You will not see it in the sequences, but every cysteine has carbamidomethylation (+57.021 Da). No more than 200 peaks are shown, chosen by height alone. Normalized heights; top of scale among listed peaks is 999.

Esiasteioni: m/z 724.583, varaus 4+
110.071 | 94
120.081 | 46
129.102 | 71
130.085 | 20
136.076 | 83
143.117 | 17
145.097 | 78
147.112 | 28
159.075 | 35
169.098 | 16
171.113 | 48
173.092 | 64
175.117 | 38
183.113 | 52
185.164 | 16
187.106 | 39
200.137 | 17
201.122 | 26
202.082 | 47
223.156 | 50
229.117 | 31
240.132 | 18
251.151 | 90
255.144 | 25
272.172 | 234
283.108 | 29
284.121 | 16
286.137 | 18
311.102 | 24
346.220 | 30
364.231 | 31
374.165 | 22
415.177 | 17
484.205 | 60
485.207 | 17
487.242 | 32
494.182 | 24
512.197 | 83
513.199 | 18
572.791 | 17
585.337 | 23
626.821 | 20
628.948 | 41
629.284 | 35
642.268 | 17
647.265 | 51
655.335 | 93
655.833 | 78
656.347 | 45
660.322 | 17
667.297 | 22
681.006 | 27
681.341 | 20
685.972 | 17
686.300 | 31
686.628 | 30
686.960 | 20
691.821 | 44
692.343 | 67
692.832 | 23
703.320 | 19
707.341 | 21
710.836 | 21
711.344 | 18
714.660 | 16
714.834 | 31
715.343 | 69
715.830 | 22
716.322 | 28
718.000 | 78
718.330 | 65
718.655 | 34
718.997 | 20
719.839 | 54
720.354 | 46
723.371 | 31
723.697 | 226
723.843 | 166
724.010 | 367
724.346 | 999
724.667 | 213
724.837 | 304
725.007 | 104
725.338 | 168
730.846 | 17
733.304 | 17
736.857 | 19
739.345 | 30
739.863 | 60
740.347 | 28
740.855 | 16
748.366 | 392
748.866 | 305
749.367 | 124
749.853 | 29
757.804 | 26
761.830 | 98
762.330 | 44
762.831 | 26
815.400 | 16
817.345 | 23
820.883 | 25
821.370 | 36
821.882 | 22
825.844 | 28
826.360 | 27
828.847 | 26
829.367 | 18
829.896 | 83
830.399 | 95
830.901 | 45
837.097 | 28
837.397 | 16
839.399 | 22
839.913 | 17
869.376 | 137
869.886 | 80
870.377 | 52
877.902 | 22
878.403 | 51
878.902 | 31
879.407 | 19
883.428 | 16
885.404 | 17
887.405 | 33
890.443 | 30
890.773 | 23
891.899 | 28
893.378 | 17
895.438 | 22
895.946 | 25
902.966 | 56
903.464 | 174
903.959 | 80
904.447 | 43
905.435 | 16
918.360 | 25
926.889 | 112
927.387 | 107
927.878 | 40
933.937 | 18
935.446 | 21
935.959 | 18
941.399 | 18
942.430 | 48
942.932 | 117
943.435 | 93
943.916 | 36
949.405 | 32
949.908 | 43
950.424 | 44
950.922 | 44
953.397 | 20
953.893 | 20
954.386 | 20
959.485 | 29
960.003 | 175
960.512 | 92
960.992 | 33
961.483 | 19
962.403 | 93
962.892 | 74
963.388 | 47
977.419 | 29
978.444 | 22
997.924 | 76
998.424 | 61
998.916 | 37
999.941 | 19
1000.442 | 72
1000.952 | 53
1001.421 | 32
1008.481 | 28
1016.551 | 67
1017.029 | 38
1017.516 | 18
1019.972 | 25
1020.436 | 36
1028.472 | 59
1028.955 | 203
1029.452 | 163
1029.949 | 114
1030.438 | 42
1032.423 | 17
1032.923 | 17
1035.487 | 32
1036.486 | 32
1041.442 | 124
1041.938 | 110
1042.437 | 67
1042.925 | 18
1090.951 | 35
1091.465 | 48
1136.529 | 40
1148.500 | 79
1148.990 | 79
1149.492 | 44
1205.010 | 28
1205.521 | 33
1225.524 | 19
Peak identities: 110.071 -> imm H | 136.076 -> imm Y | 145.097 -> a2 | 173.092 -> b2 | 175.117 -> y1 | 374.165 -> b4 | 487.242 -> b5 | 761.830 -> y12++ | 762.330 -> y12++ 13C | 762.831 -> y12++ 13C2 | 817.345 -> y13-NH3++ | 825.844 -> y13++ | 869.376 -> y14++ | 918.360 -> y15-NH3++ | 926.889 -> y15++ | 927.387 -> y15++ 13C | 953.397 -> y16-H2O++ | 953.893 -> y16-H2O++ 13C | 954.386 -> y16-H2O++ 13C2 | 962.403 -> y16++ | 978.444 -> b19++ | 997.924 -> y17++ | 998.424 -> y17++ 13C | 1032.423 -> y18-H2O++ | 1032.923 -> y18-H2O++ 13C | 1041.442 -> y18++ | 1041.938 -> y18++ 13C | 1042.437 -> y18++ 13C2 | 1148.500 -> y20++ | 1205.010 -> y21++ | 1205.521 -> y21++ 13C
Likeliest peptide: TASNIIDVSAADSQGMEQHEYMDRAR (prob. 0.90)
Formula: C117H187N37O45S2
Backbone bonds with an ion: 13 of 25
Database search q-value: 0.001
Precursor neutral mass: 2894.303 Da
Residues the ladder does not order: T1-A2, S3-N4, D7-V8, G15-H19, E20-A25

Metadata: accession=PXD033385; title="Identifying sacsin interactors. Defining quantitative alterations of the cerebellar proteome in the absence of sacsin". Species listed for the study: Homo sapiens and Mus musculus. Sample conditions: strain: C57BL/6; material: cerebellum; genotype: wild type; extract: whole tissue lysate (8 M urea); method: Orbitrap Exploris 480. The protease here was trypsin. The technique used to fragment the peptides was HCD.